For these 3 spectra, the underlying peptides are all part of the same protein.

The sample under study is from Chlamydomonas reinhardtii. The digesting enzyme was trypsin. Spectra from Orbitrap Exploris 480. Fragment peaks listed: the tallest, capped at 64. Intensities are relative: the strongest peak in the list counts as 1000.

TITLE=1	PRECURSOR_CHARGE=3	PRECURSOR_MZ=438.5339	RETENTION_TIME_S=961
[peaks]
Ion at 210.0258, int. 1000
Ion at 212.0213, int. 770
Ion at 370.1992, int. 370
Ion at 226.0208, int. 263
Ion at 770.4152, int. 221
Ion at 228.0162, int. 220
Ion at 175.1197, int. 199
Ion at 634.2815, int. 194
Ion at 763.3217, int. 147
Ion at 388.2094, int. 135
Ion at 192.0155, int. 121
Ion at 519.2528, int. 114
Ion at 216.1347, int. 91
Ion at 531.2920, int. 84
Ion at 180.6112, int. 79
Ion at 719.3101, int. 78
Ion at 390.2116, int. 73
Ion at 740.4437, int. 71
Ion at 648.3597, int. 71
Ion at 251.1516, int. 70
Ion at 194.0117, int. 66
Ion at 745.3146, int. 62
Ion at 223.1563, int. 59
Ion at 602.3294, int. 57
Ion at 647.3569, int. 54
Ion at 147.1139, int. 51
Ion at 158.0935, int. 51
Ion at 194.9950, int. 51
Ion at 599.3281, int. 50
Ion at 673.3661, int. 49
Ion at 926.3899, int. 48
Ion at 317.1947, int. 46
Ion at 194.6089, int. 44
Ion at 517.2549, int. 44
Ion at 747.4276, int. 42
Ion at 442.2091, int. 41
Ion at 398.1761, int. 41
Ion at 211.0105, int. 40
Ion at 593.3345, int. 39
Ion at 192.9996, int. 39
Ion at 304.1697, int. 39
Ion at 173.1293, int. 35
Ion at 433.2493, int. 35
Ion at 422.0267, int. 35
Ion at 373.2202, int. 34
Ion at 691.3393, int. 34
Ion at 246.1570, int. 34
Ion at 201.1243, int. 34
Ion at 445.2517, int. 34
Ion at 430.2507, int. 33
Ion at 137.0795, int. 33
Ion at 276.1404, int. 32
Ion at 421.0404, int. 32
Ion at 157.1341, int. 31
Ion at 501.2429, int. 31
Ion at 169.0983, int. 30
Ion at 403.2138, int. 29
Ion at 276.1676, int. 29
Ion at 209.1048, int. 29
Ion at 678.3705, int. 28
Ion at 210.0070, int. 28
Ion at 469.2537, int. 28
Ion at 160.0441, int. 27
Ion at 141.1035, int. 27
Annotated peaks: y1 +R 175.12 | y2 +T 276.17 | y3 +N 390.21 | y4 +E 519.25 | y5 +D 634.28 | y6 +E 763.32 | y7 +Y 926.39 | b2 +HI 251.15 | b3 +H 388.21 | b3++ 194.61 | b4++ +Y 276.14 | b6++ +ED 398.18 | y1-NH3 158.09 | y4-H2O 501.24 | y6-H2O 745.31 | b3-H2O 370.20 | a2 223.16
Match: HIHYEDENTR
Match confidence: secure, 99%
Competing matches: n/a

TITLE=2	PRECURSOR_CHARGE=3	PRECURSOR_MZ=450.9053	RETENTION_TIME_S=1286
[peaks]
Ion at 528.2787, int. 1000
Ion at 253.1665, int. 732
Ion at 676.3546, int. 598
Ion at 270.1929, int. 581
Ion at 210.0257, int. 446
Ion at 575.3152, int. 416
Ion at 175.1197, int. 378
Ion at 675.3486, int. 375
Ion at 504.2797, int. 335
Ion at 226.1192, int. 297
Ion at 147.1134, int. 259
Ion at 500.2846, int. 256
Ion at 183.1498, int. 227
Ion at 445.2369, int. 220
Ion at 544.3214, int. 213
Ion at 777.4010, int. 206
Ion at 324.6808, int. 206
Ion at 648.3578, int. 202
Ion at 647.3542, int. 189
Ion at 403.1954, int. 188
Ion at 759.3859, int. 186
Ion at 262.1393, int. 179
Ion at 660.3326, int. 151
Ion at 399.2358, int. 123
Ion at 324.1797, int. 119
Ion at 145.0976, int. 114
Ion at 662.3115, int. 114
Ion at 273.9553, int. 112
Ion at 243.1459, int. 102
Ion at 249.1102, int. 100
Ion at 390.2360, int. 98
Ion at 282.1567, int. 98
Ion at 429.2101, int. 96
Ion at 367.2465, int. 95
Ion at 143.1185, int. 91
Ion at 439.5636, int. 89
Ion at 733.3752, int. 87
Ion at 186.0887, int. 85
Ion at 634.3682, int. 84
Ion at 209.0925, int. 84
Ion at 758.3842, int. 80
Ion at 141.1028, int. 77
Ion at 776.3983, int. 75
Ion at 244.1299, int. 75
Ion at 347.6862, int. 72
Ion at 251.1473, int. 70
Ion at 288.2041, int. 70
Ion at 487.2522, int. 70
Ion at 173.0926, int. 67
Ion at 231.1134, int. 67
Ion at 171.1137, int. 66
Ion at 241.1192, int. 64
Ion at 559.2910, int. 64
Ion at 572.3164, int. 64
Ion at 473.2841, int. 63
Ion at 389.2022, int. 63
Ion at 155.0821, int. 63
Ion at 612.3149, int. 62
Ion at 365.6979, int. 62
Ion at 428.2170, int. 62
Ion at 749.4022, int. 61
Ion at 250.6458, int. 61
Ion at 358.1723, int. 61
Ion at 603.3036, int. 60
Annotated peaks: y1 +K 147.11 | y2 +D 262.14 | y3 +K 390.24 | y4 +N 504.28 | y5 +A 575.32 | b2 +LR 270.19 | b3 +E 399.24 | b4 +E 528.28 | b5 +F 675.35 | b6 +T 776.40 | y2-H2O 244.13 | y4-NH3 487.25 | b2-NH3 253.17 | b6-H2O 758.38 | a4 500.28 | a5 647.35 | prec-NH3+++ 445.24 | int. TA-CO 145.10 | int. TA-H2O 155.08 | int. TA 173.09 | int. AN 186.09 | int. NK 243.15 | int. NKD 358.17 | int. ANKD 429.21
Match: LREEFTANKDK
Match confidence: secure, 99%
Competing matches: n/a

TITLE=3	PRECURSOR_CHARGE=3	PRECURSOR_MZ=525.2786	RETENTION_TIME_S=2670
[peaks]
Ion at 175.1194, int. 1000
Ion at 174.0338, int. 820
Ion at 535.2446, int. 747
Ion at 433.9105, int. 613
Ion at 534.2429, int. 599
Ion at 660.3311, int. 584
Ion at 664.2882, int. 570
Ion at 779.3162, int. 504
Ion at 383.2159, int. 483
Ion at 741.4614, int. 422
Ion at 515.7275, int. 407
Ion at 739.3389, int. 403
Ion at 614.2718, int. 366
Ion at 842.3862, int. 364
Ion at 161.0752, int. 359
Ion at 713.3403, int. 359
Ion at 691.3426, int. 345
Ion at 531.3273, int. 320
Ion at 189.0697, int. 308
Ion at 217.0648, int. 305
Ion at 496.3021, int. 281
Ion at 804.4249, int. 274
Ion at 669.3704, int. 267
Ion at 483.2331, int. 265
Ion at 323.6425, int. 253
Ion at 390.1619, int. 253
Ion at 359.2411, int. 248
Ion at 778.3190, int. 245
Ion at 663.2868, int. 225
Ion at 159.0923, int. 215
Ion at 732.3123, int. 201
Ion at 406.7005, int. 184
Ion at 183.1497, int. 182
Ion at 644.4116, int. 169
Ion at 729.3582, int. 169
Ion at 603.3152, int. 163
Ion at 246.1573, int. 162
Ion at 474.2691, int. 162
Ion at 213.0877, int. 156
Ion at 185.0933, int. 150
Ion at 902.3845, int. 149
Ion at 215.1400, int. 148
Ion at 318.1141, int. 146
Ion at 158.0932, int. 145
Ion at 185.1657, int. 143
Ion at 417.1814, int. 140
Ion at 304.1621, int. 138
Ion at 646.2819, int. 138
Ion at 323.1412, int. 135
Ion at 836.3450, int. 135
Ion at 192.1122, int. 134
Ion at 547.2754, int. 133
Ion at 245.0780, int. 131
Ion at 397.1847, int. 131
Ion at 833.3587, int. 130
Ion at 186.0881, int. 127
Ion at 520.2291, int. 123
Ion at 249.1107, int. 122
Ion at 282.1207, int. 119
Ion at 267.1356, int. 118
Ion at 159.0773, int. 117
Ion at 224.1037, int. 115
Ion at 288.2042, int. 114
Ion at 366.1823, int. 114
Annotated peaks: y1 +R 175.12 | y2 +I 288.20 | y3 +A 359.24 | y5 +TA 531.33 | y6 +L 644.41 | y7 +P 741.46 | b3++ +RGT 158.09 | b6 +C[Carbamidomethyl]QE 732.31 | b7 +T 833.36 | b7++ 417.18
Match: RGTC[Carbamidomethyl]QETPLTAAIR
Match confidence: probable, 90%
Competing matches: n/a

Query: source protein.
Terpene cyclase/mutase family member (CHLRE_01g011100v5, A0A2K3E5J2).

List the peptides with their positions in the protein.
LREEFTANKDK (45-55), RGTCQETPLTAAIR (275-288), HIHYEDENTR (351-360).

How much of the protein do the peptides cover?
Residue count: 35 covered of 774 total (5%).